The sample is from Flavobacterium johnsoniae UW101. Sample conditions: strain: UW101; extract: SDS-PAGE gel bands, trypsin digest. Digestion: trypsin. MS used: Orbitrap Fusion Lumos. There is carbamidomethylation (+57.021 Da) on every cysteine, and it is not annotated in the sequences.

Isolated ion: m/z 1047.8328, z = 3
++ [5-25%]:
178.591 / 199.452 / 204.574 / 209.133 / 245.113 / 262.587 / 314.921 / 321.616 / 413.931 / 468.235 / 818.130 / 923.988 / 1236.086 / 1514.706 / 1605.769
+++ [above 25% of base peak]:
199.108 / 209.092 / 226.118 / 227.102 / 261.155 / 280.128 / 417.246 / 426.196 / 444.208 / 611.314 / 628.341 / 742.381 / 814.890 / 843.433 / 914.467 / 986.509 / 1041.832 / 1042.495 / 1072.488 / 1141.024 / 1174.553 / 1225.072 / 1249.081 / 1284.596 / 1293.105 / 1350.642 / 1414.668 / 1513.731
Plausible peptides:
#1 (+42.01)-TTAQIHTNYRDGLDVNSNNAATNPNGVNK (40%)
Marked peaks: 628.341 y6, 261.155 y2, 227.102 b2-H2O, 914.467 y9, 1293.105 y24++, 444.208 b4, 426.196 b4-H2O, 611.314 y6-NH3, 417.246 y4, 814.890 b14++, 843.433 y8, 1141.024 b21-H2O++, 742.381 y7, 1249.081 b23-NH3++, 1414.668 y14, 1513.731 b13, 1041.832 precursor-H2O+++, 1284.596 y24-NH3++, 245.113 b2